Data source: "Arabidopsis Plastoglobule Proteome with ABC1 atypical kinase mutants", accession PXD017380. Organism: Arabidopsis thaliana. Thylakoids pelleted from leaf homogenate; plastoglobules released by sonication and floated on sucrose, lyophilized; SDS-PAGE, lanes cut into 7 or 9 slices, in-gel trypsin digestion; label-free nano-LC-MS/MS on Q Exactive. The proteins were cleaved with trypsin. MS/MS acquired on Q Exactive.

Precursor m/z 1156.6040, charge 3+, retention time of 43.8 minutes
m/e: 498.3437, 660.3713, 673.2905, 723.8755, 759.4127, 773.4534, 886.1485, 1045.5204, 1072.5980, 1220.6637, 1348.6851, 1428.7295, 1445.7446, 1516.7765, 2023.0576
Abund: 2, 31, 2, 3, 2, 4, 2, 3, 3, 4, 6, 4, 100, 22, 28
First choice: LFEVFASGKPVQFTAESLAPEFNNAIPSSLTR
Probability: 0.60
Observed mass: 3466.790 Da
Ion assignments:
660.3713	y6
673.2905	int(PEFNNA)
773.4534	y7
1348.6851	y12
1428.7295	y13-NH3
1445.7446	y13
1516.7765	y14
2023.0576	b19